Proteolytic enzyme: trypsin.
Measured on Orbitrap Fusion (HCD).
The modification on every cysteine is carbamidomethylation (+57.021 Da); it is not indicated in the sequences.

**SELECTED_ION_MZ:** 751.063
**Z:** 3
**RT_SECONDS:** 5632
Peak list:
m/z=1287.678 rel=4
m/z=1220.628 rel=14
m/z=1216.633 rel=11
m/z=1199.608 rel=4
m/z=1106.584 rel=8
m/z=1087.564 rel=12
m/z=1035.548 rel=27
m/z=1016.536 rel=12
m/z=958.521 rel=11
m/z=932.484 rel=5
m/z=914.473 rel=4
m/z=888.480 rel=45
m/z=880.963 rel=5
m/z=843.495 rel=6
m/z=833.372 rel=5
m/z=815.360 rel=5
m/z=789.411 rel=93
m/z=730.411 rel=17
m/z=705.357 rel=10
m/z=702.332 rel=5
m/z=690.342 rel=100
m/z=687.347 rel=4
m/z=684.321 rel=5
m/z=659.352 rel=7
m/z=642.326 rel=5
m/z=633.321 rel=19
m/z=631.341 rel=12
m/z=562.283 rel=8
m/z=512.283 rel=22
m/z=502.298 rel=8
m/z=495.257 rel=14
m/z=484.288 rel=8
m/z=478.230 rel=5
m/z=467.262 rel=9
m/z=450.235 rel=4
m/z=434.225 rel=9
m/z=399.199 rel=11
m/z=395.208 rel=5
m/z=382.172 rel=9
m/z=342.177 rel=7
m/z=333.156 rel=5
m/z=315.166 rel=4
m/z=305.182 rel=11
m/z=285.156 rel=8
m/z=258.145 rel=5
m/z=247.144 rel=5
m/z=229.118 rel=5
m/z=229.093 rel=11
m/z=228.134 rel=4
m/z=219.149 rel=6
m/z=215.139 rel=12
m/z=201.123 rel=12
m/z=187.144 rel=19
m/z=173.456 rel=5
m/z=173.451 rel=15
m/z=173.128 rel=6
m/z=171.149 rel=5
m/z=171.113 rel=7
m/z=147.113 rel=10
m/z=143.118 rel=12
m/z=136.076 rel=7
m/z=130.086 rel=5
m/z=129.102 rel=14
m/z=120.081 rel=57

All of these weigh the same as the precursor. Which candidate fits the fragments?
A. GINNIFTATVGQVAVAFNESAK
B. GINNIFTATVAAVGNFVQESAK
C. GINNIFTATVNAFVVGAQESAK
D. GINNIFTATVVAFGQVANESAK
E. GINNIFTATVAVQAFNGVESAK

(C)
Matched ions (b and y): 12 for A, 11 for B, 19 for C, 10 for D and 10 for E.

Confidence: almost certain
Peak assignments:
120.08	F immonium
129.10	y1-H2O
130.09	y1-NH3
143.12	a2
147.11	y1
171.11	b2
201.12	y2-NH3
219.15	FV-CO internal
228.13	IN internal
229.09	NN internal
247.14	FV internal
285.16	b3
305.18	y3
315.17	TVN internal
333.16	NAF internal
342.18	INN internal
382.17	b4-NH3
395.21	y8++
399.20	b4
434.23	y4
484.29	a5
495.26	b5-NH3
512.28	b5
562.28	y5
633.32	y6
642.33	b6-NH3
659.35	b6
690.34	y7
789.41	y8
888.48	y9
914.47	b9-H2O
932.48	b9
1035.55	y10
1106.58	y11
1199.61	b12-NH3
1216.63	b12
1220.63	y12
Likely also present: TLEADATMMSIEDIVENIQK, charge 3, m/z 751.03; its peaks: b2 215.14, y4 502.30, y5 631.34, b7 702.33, y6 730.41, b8 833.37, y7 843.50, y8 958.52, y9 1087.56, y11 1287.68